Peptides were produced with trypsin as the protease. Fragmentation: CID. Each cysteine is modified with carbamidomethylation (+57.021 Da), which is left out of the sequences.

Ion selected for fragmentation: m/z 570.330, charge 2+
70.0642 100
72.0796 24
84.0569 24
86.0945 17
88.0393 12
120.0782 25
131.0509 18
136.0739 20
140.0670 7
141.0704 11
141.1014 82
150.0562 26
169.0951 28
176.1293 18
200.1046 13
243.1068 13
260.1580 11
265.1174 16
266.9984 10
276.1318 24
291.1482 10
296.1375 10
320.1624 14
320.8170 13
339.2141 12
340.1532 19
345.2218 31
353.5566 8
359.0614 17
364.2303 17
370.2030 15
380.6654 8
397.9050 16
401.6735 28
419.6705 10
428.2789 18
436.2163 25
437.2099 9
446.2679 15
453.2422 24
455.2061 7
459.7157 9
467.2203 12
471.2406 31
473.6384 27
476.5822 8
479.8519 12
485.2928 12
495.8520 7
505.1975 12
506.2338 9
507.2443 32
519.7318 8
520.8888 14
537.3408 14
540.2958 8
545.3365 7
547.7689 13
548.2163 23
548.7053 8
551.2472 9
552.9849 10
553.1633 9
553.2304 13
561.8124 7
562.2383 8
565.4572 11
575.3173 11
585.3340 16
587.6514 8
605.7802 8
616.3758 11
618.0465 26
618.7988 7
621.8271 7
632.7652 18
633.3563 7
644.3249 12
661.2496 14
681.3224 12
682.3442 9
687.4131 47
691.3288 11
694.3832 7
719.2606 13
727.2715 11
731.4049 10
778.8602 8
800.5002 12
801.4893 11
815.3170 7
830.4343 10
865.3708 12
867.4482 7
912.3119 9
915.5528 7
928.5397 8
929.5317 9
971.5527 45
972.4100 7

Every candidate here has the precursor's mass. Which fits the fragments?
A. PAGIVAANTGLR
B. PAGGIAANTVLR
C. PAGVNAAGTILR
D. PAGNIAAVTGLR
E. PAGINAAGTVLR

Choice D, PAGNIAAVTGLR.

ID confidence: 99%
Peaks accounted for:
ion	m/z
imm(P)	70.06
imm(V)	72.08
imm(L/I)	86.09
a2	141.10
b2	169.10
internal AGN	243.11
b4	340.15
y3	345.22
internal NIAA	370.20
b5-NH3	436.22
y4	446.27
b5	453.24
b6-NH3	507.24
y5	545.34
precursor-NH3^2+	561.81
y6	616.38
y7	687.41
b8	694.38
y8	800.50
y10	971.55